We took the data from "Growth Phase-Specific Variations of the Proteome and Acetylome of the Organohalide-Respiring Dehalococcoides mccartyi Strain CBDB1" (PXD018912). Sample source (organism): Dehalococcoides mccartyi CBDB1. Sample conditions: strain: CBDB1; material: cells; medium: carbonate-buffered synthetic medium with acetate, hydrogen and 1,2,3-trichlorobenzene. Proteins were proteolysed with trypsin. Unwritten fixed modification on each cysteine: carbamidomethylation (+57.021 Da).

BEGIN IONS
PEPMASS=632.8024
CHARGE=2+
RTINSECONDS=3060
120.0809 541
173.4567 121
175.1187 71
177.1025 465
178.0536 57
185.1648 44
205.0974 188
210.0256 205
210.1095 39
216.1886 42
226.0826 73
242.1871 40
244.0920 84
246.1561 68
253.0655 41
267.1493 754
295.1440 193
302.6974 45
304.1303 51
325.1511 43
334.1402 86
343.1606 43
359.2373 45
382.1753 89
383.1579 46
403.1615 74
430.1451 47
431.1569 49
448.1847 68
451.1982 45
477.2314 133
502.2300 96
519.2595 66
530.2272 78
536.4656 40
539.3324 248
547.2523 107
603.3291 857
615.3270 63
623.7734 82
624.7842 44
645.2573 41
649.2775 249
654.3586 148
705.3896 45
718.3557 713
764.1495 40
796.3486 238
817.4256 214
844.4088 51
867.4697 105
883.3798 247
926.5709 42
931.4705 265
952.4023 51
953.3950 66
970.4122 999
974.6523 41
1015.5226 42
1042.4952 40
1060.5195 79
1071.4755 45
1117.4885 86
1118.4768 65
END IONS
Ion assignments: y1 +R 175.1187 | y2 +A 246.1561 | y3 +I 359.2373 | y5 +PM[Oxidation] 603.3291 | y6 +D 718.3557 | y7 +V 817.4256 | y8 +N 931.4705 | y9 +E 1060.5195 | b2 +GF 205.0974 | b3 +E 334.1402 | b4 +N 448.1847 | b5 +V 547.2523 | y5-CH4SO 539.3324 | y6-CH4SO 654.3586 | y8-CH4SO 867.4697 | y9-H2O 1042.4952 | b4-NH3 431.1569 | b5-NH3 530.2272 | b6-NH3 645.2573 | a2 177.1025 | a5 519.2595 | int. EN-H2O 226.0826 | int. EN 244.0920 | int. ENV-H2O 325.1511 | int. ENV 343.1606 | immonium F 120.0809
Putative peptide: GFENVDPM[Oxidation]IAR
Est. probability: 99%
PTMs: oxidation on M8 | Precursor error: -1.2 ppm | Matched intensity: 50% | Bond coverage: 8 of 10 | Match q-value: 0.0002 | Source protein: Protein-export membrane protein SecF (secF, A0A916KLR0) | Residues: 108-118 | Protein's organism: Dehalococcoides mccartyi | Precursor neutral mass: 1263.590 Da | Order not shown by the fragments: G1-F2, P7-M8
Further peaks fit a co-eluting peptide: FFSSFGDSNEK/2 at m/z 632.78, with b2 295.1440 | b3 382.1753 | y4 477.2314 | y6 649.2775 | y7 796.3486 | y8 883.3798 | y9 970.4122 | y10 1117.4885